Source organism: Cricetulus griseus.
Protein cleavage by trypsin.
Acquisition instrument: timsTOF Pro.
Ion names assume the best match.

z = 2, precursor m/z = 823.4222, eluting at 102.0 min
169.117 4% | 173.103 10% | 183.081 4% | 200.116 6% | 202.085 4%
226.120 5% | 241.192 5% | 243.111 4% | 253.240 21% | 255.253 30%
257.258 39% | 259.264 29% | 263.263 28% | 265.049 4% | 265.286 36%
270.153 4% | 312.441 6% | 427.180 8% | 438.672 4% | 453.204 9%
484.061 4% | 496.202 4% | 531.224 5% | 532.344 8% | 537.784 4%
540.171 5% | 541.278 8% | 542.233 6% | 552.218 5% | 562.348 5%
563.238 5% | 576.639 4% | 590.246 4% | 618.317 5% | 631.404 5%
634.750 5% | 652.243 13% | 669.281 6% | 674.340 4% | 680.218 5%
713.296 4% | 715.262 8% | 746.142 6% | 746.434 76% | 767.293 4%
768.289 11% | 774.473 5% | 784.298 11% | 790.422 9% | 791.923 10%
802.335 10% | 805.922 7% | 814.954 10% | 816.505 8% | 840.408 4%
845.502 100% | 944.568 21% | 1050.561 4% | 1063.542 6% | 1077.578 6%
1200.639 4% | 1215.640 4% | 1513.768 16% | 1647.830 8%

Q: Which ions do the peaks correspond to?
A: 532.344 b2 | 631.404 b3 | 746.434 b4 | 845.502 b5 | 1200.639 b8 | 1513.768 b11 | 784.298 y7-NH3 | 427.180 PEEA internal | 669.281 PEEANQ internal

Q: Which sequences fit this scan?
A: [TMTpro]-INVDVPEEANQN, probability 95%

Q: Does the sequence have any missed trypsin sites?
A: There are none.

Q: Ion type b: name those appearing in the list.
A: b2, b3, b4, b5, b8 and b11.

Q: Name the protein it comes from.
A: Leucine-rich repeat-containing protein 40 (H671_1g2558, A0A061IMK9), residues 58 to 69 (shared; other genes: 1).